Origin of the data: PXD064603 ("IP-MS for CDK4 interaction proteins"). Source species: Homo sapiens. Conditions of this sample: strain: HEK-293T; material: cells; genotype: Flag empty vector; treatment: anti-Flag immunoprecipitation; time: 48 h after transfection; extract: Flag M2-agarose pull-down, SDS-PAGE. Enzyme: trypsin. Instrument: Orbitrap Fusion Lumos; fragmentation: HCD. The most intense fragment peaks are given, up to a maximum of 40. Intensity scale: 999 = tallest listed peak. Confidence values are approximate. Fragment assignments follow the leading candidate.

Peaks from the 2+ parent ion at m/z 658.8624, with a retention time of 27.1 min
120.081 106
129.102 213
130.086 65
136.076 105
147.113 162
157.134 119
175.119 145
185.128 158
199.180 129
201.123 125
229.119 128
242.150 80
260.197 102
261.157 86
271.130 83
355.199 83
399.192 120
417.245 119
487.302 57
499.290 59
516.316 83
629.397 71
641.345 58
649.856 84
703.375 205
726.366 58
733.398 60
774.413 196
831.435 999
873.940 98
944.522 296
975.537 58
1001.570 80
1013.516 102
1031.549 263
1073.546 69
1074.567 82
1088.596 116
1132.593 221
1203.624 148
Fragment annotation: 831.435 -> y8, 944.522 -> y9, 1031.549 -> y10, 1132.593 -> y11, 703.375 -> y6, 774.413 -> y7, 185.128 -> b2, 1203.624 -> y12, 175.119 -> y1, 201.123 -> internal-SL, 157.134 -> a2, 649.856 -> precursor-H2O^2, 355.199 -> b4-H2O, 242.150 -> internal-LGA, 487.302 -> y4
Rank 1: LATSLGASEQALR
Assignment confidence: 0.99
Modified residues: none
Calculated monoisotopic mass: 1315.7096 Da
Precursor mass error: +0.5 ppm
Intensity explained: 57%
Bond coverage: 9 of 12
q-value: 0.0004
Source protein: Lysophospholipid acyltransferase 5 (LPCAT3, Q6P1A2)
Organism: Homo sapiens
Residues whose order the peaks leave open: S8-E9, Q10-L12